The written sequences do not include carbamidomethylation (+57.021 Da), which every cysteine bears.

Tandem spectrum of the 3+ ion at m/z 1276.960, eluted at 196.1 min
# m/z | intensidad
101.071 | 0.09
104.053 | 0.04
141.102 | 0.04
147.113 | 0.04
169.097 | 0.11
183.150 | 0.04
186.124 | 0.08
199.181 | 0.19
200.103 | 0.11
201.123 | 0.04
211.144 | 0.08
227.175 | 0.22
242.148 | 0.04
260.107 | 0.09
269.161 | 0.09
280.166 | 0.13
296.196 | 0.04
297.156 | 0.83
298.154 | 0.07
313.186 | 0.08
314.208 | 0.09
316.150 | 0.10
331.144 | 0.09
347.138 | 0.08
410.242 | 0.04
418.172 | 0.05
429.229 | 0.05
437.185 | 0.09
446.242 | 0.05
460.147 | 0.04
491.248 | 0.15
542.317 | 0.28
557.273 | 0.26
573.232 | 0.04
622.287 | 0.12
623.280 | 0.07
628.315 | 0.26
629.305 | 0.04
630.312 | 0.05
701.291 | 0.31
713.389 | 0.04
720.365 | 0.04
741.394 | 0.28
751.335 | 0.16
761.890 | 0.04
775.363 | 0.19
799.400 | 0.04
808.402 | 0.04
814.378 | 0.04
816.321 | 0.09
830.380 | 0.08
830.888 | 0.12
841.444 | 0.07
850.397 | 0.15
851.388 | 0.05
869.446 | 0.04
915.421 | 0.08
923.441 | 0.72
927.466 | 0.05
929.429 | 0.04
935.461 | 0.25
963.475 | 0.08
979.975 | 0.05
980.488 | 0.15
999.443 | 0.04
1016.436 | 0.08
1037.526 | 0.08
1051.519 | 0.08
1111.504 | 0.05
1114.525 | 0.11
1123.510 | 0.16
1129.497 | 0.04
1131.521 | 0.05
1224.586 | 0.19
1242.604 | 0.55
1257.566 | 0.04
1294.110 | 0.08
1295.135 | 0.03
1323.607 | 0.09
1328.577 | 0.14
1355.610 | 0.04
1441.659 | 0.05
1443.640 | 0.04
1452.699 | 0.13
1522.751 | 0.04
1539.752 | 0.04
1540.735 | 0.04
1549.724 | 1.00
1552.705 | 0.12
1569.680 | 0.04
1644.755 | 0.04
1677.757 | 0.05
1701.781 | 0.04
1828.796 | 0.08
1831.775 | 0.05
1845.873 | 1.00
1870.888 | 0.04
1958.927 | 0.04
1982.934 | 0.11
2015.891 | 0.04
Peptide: IISLDPSDCLQPLSMQALPAQPESLCIVEMGGTEK at M+1
Confidence in the match: more likely than not
Lower-ranked matches: IISLDPSDCLQPLSMQ(+0.98)ALPAQPESLCIVEMGGTEK (less likely)
A deamidated peptide is hard to tell from a heavier isotope of the unmodified one.
Taxon: Homo sapiens
Explained peaks (top candidate):
ion	m/z
y17	1845.873
y14	1549.724
int PAQ	297.156
y17 2+	923.441
b11	1242.604
int PSDCLQ	701.291
b5	542.317
int PLSMQA	628.315
int PLSMQ	557.273
b2	227.175
a2	199.181
y14 2+	775.363
b11-H2O	1224.586
y10	1123.510
y7	751.335
y5	491.248
y8	850.397
y6	622.287
y15-NH3 2+	830.888
int PA	169.097
int QA	200.103
int SLD	316.150
imm. Q	101.071
int MQA	331.144
int MQ	260.107
b3	314.208
y12	1323.607
int PL	211.144
int SMQ	347.138
y9	963.475
int QAL	313.186
y15-H2O 2+	830.380
b8	841.444
int SMQA	418.172
y18 2+	979.975
y15	1677.757
int PSDC	460.147
b14	1539.752
b14-NH3	1522.751
int PSDCL	573.232
b3-H2O	296.196
y1	147.113
int PA-CO	141.102
imm. M	104.053
y18	1958.927
int LQ	242.148
int QALP	410.242
int IS	201.123
int PL-CO	183.150

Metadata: Sample source (organism): Homo sapiens. Experimental condition: material: formalin-fixed paraffin-embedded tumor tissue; clinical group: diffuse large B-cell lymphoma; mixed: patient tumor and super-SILAC cell line standard; extract: tryptic peptides, strong anion exchange fractionation. Proteins were proteolysed with trypsin. Dissociation method: HCD.